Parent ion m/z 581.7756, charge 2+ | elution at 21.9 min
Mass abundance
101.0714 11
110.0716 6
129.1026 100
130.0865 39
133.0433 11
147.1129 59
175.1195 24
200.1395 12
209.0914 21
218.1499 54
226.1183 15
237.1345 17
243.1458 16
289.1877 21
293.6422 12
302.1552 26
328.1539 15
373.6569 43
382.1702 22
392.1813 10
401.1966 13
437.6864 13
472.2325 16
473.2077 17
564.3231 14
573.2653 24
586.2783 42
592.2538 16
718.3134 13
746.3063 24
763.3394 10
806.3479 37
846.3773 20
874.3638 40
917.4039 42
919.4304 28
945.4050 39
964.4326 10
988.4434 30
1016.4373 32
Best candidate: (ac)-RAMANC(cam)QAAK - 0.85; else another sequence or form - 0.15
Mods: acetylation on the N-terminus and carbamidomethylation on C6
Molecular formula: C45H79N17O15S2
Precursor error: -1.4 ppm
Share of listed intensity explained: 71%
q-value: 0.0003
Protein: Fructose-bisphosphate aldolase B (ALDOB, P05062)
Precursor neutral mass: 1161.537 Da
Explained peaks: imm. Q (101.0714) | y1-H2O (129.1026) | y1-NH3 (130.0865) | imm. C(cam) (133.0433) | y1 (147.1129) | y2-H2O (200.1395) | y2 (218.1499) | y3 (289.1877) | b5(2+) (293.6422) | b6(2+) (373.6569) | b3 (401.1966) | b7(2+) (437.6864) | b4 (472.2325) | b8(2+) (473.2077) | prec-NH3(2+) (573.2653) | b5 (586.2783) | a6 (718.3134) | b6 (746.3063) | b7 (874.3638) | a8 (917.4039) | b8 (945.4050) | y9 (964.4326) | a9 (988.4434) | b9 (1016.4373)

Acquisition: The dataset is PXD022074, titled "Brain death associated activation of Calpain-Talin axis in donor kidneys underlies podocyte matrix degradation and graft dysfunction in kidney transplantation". The sample was prepared from Homo sapiens. The sample: run type: fraction series; material: kidney cortex biopsy, pooled; fraction: gel slice 15. Enzyme used for proteolysis: trypsin. The measurements were made on Q Exactive HF.